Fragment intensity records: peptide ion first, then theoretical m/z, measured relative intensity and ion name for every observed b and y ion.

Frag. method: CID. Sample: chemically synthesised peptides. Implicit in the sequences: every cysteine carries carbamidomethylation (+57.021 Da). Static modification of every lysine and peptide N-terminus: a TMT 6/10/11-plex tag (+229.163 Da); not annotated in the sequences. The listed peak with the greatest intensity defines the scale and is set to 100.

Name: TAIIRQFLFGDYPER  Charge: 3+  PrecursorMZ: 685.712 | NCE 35
1) 331.2179,2% "b1"
2) 392.7657,4% "b5(2+)"
3) 401.2143,8% "y3"
4) 402.2550,2% "b2"
5) 456.7950,1% "b6(2+)"
6) 515.3391,5% "b3"
7) 530.3292,3% "b7(2+)"
8) 564.2776,77% "y4"
9) 586.8713,6% "b8(2+)"
10) 628.4232,4% "b4"
11) 636.3064,1% "y10(2+)"
12) 660.4055,6% "b9(2+)"
13) 679.3046,2% "y5"
14) 688.9162,1% "b10(2+)"
15) 736.3260,3% "y6"
16) 746.4297,100% "b11(2+)"
17) 770.8990,8% "y12(2+)"
18) 784.5242,2% "b5"
19) 827.9614,8% "b12(2+)"
20) 862.9596,5% "y14(2+)"
21) 876.4877,1% "b13(2+)"
22) 883.3945,6% "y7"
23) 941.0090,11% "b14(2+)"
24) 996.4785,2% "y8"
25) 1143.5470,1% "y9"
26) 1271.6055,1% "y10"

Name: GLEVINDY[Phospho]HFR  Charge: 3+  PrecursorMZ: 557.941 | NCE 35
1) 175.1190,3% "y1"
2) 230.1268,6% "y3(2+)"
3) 322.1874,15% "y2"
4) 351.6416,30% "y4(2+)"
5) 400.2757,6% "b2"
6) 409.1551,17% "y5(2+)"
7) 459.2463,13% "y3"
8) 466.1765,85% "y6(2+)"
9) 522.7186,17% "y7(2+)"
10) 529.3184,42% "b3"
11) 572.2528,9% "y8(2+)"
12) 628.3867,100% "b4"
13) 675.8182,16% "b9(2+)"
14) 702.2759,14% "y4"
15) 741.4708,45% "b5"
16) 749.3525,12% "b10(2+)"
17) 817.3029,19% "y5"
18) 855.5137,6% "b6"
19) 931.3458,39% "y6"
20) 970.5406,8% "b7"
21) 1044.4299,3% "y7"
22) 1213.5703,1% "b8"

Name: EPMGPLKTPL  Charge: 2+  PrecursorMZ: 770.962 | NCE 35
1) 229.1547,2% "y2"
2) 330.2024,4% "y3"
3) 359.2128,45% "b1"
4) 449.3022,1% "y6(2+)"
5) 456.2656,4% "b2"
6) 477.8129,4% "y7(2+)"
7) 543.3331,16% "y8(2+)"
8) 587.3060,9% "b3"
9) 591.8596,26% "y9(2+)"
10) 606.3647,55% "b7(2+)"
11) 644.3275,11% "b4"
12) 656.8886,100% "b8(2+)"
13) 687.4603,8% "y4"
14) 705.4150,5% "b9(2+)"
15) 741.3802,2% "b5"
16) 800.5443,1% "y5"
17) 854.4644,9% "b6"
18) 897.5970,12% "y6"
19) 954.6185,30% "y7"
20) 1085.6591,3% "y8"
21) 1182.7118,70% "y9"
22) 1211.7223,2% "b7"
23) 1312.7699,4% "b8"

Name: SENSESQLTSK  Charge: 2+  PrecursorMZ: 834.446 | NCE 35
1) 317.2022,14% "b1"
2) 376.2757,41% "y1"
3) 446.2448,46% "b2"
4) 463.3078,62% "y2"
5) 560.2878,32% "b3"
6) 564.3555,92% "y3"
7) 647.3198,30% "b4"
8) 676.3488,5% "y10(2+)"
9) 677.4395,62% "y4"
10) 776.3624,95% "b5"
11) 805.4981,24% "y5"
12) 863.3944,27% "b6"
13) 892.5301,100% "y6"
14) 991.4530,62% "b7"
15) 1021.5727,30% "y7"
16) 1104.5371,65% "b8"
17) 1108.6047,38% "y8"
18) 1205.5847,57% "b9"
19) 1222.6477,51% "y9"
20) 1292.6167,22% "b10"
21) 1351.6903,22% "y10"

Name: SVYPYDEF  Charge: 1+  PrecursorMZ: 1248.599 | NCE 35
1) 416.2707,12% "b2"
2) 579.3340,42% "b3"
3) 670.2719,8% "y5"
4) 676.3867,1% "b4"
5) 833.3352,9% "y6"
6) 839.4501,7% "b5"
7) 954.4770,100% "b6"
8) 1083.5197,29% "b7"

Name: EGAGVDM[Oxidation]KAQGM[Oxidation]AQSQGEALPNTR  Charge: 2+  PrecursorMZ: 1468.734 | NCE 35
1) 487.2714,25% "b3"
2) 758.3882,100% "b6"
3) 1090.0435,50% "y18(2+)"
4) 1225.6064,25% "b20(2+)"
5) 1289.6312,50% "y23(2+)"

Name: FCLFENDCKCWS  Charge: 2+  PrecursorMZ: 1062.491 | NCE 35
1) 377.2386,11% "b1"
2) 537.2693,24% "b2"
3) 650.3533,32% "b3"
4) 797.4218,32% "b4"
5) 809.4177,11% "y4"
6) 836.9150,27% "b9(2+)"
7) 874.3756,3% "y11(2+)"
8) 916.9304,72% "b10(2+)"
9) 926.4644,43% "b5"
10) 969.4484,98% "y5"
11) 1009.9700,49% "b11(2+)"
12) 1040.5073,22% "b6"
13) 1084.4753,13% "y6"
14) 1155.5342,100% "b7"
15) 1198.5182,39% "y7"
16) 1315.5648,6% "b8"
17) 1327.5608,24% "y8"
18) 1474.6293,28% "y9"
19) 1587.7133,11% "y10"
20) 1672.8228,2% "b9"
21) 1747.7440,15% "y11"